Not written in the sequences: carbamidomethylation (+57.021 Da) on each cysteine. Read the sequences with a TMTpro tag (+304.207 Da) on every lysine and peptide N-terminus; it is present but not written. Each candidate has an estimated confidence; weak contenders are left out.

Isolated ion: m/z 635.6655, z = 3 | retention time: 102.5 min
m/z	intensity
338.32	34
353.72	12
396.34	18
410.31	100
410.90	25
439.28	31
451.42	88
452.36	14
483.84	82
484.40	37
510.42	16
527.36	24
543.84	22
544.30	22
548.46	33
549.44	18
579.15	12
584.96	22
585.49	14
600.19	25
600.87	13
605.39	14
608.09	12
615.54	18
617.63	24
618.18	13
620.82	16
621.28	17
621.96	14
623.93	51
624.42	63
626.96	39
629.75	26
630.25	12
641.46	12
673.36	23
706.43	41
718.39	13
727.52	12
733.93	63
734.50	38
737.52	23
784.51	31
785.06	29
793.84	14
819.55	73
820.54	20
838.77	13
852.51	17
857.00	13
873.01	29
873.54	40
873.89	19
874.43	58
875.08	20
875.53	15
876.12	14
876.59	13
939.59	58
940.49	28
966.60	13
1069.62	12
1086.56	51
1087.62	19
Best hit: LCQIFSDLNATYR
Reliability: 0.99
Monoisotopic mass: 1903.9787 Da
Backbone bonds with an ion: 9 of 12
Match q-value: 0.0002
From protein: U2 snRNP-associated SURP motif-containing protein (U2SURP, O15042)
Measured neutral mass: 1903.975 Da
Order not shown by the fragments: L1-Q3, Y12-R13
Peak assignments:
| m/z | ion |
|---|---|
| 338.32 | y2 |
| 439.28 | y3 |
| 510.42 | y4 |
| 527.36 | b6^2+ |
| 543.84 | y9^2+ |
| 584.96 | b7^2+ |
| 624.42 | y5 |
| 629.75 | precursor-H2O^3+ |
| 641.46 | b8^2+ |
| 706.43 | b3 |
| 733.93 | b10^2+ |
| 737.52 | y6 |
| 784.51 | b11^2+ |
| 819.55 | b4 |
| 820.54 | b4 M+1 |
| 852.51 | y7 |
| 857.00 | b12-H2O^2+ |
| 939.59 | y8 |
| 940.49 | y8 M+1 |
| 966.60 | b5 |
| 1086.56 | y9 |
| 1087.62 | y9 M+1 |

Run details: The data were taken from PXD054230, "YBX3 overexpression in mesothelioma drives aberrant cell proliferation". The specimen is from Homo sapiens. Experimental condition: material: cultured cells; extract: OOPS interface (RNA-bound proteins); mixed conditions: mesothelioma patient-derived cell lines 7T, 8T, 13T and healthy primary control cells. The enzyme used for digestion was trypsin. Precursors were fragmented using CID; instrument: Orbitrap Fusion Lumos. Fragment masses are of low resolution, good to about 0.5 m/z.